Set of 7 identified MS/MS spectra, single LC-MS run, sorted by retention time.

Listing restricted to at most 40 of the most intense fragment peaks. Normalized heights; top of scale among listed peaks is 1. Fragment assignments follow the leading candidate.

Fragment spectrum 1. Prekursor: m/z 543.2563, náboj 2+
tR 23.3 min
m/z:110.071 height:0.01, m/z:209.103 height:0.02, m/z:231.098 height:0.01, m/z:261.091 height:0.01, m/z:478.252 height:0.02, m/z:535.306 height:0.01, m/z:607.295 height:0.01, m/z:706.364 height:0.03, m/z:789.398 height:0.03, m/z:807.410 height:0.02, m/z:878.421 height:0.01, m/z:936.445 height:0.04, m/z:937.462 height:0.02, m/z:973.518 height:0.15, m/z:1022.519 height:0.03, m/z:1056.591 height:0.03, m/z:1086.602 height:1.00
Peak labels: 110.071 immonium H | 261.091 y2-H2O | 478.252 b4 | 607.295 b5 | 706.364 b6 | 789.398 b7-H2O | 807.410 b7 | 936.445 b8
ID: SPRHEVTEM
How sure: probable
Precursor error: +0.8 ppm; Measured neutral mass: 1084.498 Da; Stretches of unproven order: S1-H4

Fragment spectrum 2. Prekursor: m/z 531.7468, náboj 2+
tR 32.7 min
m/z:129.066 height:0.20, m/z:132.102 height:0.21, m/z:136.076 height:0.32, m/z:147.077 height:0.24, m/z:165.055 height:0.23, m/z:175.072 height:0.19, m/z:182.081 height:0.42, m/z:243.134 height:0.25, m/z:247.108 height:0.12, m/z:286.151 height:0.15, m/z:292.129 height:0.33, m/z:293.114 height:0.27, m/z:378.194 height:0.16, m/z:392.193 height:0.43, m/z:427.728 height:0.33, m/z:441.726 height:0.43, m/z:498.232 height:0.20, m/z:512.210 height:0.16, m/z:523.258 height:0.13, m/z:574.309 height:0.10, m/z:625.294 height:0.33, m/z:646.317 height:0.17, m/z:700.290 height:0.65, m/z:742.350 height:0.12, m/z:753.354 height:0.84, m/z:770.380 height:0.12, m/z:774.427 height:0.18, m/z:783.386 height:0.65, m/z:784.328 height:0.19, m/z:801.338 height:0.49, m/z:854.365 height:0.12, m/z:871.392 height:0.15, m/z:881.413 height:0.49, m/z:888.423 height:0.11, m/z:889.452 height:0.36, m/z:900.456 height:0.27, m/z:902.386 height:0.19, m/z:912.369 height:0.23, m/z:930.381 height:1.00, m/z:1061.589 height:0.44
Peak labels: 136.076 immonium Y | 147.077 a2 | 175.072 b2 | 182.081 y1 | 292.129 y2-H2O | 293.114 y2-NH3 | 512.210 b5 | 625.294 b6 | 742.350 y6-NH3 | 753.354 b7 | 871.392 y7-NH3 | 881.413 b8 | 888.423 y7
ID: SSEAHLQQY
How sure: secure
Precursor error: +1.2 ppm; Protein match: Nuclear receptor-interacting protein 1 (NRIP1, P48552); Protein positions: 271-279; Measured neutral mass: 1061.479 Da; Stretches of unproven order: E3-H5
Probably co-isolated: SSDSLRHVY/2 at m/z 532.26, with 574.309 y4 | 646.317 b6 | 774.427 y6 | 889.452 y7

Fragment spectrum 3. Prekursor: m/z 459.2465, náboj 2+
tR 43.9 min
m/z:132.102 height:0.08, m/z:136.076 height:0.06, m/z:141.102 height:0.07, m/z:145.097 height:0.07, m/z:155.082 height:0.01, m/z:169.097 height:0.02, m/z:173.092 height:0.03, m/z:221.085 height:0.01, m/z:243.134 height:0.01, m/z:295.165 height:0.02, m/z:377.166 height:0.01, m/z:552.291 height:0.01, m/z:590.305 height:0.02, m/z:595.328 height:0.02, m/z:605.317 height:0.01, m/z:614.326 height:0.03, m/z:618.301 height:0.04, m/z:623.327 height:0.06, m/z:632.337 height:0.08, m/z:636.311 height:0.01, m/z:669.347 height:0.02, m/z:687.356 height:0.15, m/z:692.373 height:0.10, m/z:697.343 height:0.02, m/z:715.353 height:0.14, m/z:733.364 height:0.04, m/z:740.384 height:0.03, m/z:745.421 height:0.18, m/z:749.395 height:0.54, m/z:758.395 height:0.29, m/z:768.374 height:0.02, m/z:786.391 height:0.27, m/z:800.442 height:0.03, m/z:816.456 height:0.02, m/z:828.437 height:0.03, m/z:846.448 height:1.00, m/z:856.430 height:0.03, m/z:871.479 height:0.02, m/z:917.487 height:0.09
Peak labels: 132.102 y1 | 136.076 immonium Y | 141.102 a2 | 155.082 internal PG | 169.097 b2 | 295.165 y2 | 552.291 internal PGPRGS | 595.328 a7 | 605.317 b7-H2O | 623.327 b7 | 692.373 y6 | 749.395 y7 | 758.395 a8 | 768.374 b8-H2O | 786.391 b8 | 828.437 y8-H2O | 846.448 y8 | 917.487 parent
ID: APGPRGSYL
How sure: secure
Precursor error: +1.9 ppm; Protein match: RNA-binding protein 47 (RBM47, A0AV96); Protein positions: 390-398; Measured neutral mass: 916.478 Da; Stretches of unproven order: P4-S7

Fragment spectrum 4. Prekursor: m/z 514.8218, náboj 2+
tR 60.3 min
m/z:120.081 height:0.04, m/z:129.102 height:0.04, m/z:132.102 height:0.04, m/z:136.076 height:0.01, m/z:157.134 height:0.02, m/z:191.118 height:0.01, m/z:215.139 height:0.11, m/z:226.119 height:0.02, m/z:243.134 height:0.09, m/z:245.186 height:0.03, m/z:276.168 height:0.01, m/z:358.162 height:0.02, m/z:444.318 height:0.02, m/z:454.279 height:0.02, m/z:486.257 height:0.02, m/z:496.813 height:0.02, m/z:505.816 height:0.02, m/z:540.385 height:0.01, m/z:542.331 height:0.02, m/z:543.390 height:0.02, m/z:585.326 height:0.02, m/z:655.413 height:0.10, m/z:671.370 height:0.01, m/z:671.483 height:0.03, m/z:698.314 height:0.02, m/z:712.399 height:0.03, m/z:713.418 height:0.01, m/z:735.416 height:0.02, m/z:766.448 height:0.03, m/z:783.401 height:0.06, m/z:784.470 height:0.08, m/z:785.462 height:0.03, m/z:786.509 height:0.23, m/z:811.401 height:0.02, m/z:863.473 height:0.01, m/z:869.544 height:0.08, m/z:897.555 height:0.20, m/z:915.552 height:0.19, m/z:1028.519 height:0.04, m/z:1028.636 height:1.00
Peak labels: 132.102 y1 | 215.139 a2 | 243.134 b2 | 245.186 y2 | 358.162 b3 | 444.318 y4 | 486.257 b4 | 505.816 parent-H2O 2+ | 543.390 y5 | 585.326 b5 | 671.483 y6 | 713.418 b6 | 766.448 b7-H2O | 786.509 y7 | 915.552 y8 | 1028.636 parent
ID: IEDKVKALL
How sure: secure
Precursor error: +1.3 ppm; Protein match: Phosphatidylinositol 3,4,5-trisphosphate 5-phosphatase 1 (INPP5D, Q92835); Protein positions: 275-283; Measured neutral mass: 1027.629 Da; Stretches of unproven order: none

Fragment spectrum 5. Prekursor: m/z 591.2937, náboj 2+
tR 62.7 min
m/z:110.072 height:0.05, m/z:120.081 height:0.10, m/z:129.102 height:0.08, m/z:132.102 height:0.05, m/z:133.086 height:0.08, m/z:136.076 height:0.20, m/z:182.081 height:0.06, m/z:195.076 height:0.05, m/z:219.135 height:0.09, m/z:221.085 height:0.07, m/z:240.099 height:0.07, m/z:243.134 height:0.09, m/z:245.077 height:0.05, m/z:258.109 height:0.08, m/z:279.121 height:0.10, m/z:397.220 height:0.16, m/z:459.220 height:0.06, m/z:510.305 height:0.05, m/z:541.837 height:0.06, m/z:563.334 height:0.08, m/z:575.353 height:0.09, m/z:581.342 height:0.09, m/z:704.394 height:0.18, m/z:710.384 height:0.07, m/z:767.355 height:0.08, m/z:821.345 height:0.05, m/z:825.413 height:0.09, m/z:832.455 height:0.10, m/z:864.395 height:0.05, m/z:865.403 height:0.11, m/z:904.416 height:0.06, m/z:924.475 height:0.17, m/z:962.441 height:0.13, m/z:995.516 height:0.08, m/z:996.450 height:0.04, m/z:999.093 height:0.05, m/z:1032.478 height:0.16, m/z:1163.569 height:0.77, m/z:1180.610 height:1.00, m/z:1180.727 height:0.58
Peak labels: 110.072 immonium H | 132.102 y1 | 240.099 b2-H2O | 243.134 y2-NH3 | 258.109 b2 | 397.220 y3 | 510.305 y4 | 581.342 y5 | 710.384 y6 | 767.355 b7-H2O | 825.413 y7 | 904.416 b8-H2O | 924.475 y8 | 1032.478 b9-H2O
ID: QEVDEAIHQL
How sure: secure
Precursor error: +0.4 ppm; Protein match: Rho guanine nucleotide exchange factor 40 (ARHGEF40, Q8TER5); Protein positions: 760-769; Measured neutral mass: 1180.573 Da; Stretches of unproven order: Q1-E2, H8-Q9

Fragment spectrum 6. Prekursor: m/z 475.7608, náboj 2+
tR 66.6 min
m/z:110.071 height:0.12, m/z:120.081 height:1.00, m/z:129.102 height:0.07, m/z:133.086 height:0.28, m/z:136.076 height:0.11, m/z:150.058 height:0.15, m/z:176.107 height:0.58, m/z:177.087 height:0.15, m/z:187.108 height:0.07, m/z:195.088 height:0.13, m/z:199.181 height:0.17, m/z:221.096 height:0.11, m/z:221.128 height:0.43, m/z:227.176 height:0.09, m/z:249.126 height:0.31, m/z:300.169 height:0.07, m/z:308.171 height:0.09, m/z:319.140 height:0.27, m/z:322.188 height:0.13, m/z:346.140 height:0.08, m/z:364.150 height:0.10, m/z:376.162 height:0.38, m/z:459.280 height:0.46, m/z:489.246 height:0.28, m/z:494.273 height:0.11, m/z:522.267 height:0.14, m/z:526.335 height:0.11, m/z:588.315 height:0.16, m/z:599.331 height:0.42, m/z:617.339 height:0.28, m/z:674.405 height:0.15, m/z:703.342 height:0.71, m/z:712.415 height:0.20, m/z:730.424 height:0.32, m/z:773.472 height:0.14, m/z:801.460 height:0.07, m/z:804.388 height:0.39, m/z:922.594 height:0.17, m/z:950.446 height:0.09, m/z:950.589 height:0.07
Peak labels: 110.071 immonium H | 150.058 y1 | 221.096 y2 | 300.169 b6-H2O 2+ | 322.188 b3 | 599.331 b6-H2O | 617.339 b6 | 712.415 b7-H2O | 730.424 b7 | 773.472 a8 | 801.460 b8
ID: HAIPPTLAM
How sure: secure
Precursor error: +1.6 ppm; Protein match: CCR4-NOT transcription complex subunit 1 (CNOT1, A5YKK6); Protein positions: 1624-1632; Measured neutral mass: 949.507 Da; Stretches of unproven order: H1-I3, P4-T6
Probably co-isolated: FTDVIGHY/2 at m/z 476.23, with 249.126 b2 | 319.140 y2 | 364.150 b3 | 376.162 y3 | 489.246 y4 | 588.315 y5 | 703.342 y6 | 804.388 y7

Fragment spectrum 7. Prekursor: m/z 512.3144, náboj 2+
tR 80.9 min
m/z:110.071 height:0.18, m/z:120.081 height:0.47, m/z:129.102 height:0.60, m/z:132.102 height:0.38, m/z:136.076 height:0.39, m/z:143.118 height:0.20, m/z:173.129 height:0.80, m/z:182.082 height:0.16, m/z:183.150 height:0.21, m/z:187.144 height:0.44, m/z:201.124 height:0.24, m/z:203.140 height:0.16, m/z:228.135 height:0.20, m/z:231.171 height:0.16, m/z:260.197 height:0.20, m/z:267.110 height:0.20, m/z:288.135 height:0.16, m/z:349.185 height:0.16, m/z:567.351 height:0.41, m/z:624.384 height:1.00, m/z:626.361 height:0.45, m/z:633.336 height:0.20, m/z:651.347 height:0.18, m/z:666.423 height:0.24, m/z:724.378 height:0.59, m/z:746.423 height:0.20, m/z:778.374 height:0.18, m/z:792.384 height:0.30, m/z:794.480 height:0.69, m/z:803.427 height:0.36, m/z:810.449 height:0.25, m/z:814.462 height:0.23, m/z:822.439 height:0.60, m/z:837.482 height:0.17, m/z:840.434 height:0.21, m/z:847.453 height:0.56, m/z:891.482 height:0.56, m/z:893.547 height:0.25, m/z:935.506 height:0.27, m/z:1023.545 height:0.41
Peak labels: 110.071 immonium H | 132.102 y1 | 260.197 y2 | 267.110 b2 | 633.336 b6-H2O | 651.347 b6 | 746.423 b7-H2O
ID: HEIALSIKL
How sure: probable
Precursor error: +1.8 ppm; Protein match: ATP-dependent RNA helicase A (DHX9, Q08211); Protein positions: 799-807; Measured neutral mass: 1022.614 Da; Stretches of unproven order: H1-E2, I3-S6

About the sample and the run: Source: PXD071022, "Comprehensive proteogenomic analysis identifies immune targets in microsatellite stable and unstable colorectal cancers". The material is from Homo sapiens. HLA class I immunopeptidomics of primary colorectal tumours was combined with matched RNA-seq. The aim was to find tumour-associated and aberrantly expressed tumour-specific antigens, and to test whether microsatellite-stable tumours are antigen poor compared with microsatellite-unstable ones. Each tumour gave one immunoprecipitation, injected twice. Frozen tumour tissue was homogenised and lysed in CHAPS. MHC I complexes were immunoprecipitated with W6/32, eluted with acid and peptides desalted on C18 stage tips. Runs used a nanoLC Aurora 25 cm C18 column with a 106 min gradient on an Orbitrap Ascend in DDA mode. Sample details: material: primary tumor tissue (colon); clinical group: colorectal adenocarcinoma; extract: HLA class I peptides (W6/32 immunoprecipitation). Peptides analyzed as is, no protease digest. Data acquired on Orbitrap Ascend.